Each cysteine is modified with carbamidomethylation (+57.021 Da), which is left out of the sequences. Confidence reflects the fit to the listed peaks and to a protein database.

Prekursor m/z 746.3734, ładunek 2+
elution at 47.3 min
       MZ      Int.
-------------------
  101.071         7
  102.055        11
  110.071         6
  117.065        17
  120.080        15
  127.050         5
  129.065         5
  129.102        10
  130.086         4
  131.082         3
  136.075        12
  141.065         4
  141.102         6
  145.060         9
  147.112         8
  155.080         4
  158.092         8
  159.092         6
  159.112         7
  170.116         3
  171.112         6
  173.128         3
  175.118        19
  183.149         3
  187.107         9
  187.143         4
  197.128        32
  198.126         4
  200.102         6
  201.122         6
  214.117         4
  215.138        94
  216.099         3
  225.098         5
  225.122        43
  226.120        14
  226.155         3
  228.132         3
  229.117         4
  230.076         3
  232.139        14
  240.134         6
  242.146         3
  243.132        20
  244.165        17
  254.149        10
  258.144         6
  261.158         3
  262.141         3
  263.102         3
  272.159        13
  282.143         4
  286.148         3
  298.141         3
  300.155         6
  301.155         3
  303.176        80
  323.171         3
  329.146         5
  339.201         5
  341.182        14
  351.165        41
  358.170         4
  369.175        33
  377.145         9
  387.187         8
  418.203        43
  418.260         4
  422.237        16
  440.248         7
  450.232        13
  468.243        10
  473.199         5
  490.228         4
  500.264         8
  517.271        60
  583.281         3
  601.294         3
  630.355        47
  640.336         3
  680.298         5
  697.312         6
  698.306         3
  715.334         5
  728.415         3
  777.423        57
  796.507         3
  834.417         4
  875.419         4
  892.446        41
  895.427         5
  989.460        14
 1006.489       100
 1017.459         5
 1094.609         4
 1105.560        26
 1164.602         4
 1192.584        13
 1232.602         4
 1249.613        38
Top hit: ELGSVNDFIVDAGR
Confidence in the match: 99%
Close rivals: none found
Chemical formula: C64H102N18O23 | Theoretical neutral mass: 1490.7365 Da | Precursor mass error: -2.9 ppm | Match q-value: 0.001 | Residues the ladder does not order: E1-L2
Fragment matches: 101.071 is internal AG-CO, 102.055 is a1, 117.065 is internal GS-CO, 120.080 is immonium F, 127.050 is internal GS-H2O, 129.065 is internal AG, 145.060 is internal GS, 158.092 is y1-NH3, 159.112 is internal SV-CO, 171.112 is internal LG, 175.118 is y1, 187.107 is internal SV, 214.117 is internal VN, 215.138 is a2, 225.122 is b2-H2O, 230.076 is internal ND, 232.139 is y2, 240.134 is internal LGS-H2O, 243.132 is b2, 258.144 is internal LGS, 261.158 is internal FI, 263.102 is internal DF, 272.159 is a3, 282.143 is b3-H2O, 286.148 is y3-NH3, 300.155 is b3, 303.176 is y3, 329.146 is internal VND, 358.170 is internal GSVN, 369.175 is b4-H2O, 377.145 is internal NDF, 387.187 is b4, 418.203 is y4, 468.243 is b5-H2O, 490.228 is internal NDFI, 517.271 is y5, 630.355 is y6, 697.312 is b7-H2O, 777.423 is y7, 875.419 is y8-NH3, 892.446 is y8, 989.460 is y9-NH3, 1006.489 is y9, 1105.560 is y10, 1192.584 is y11, 1249.613 is y12

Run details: The sample was digested using trypsin. The peptides were measured on Q Exactive HF-X.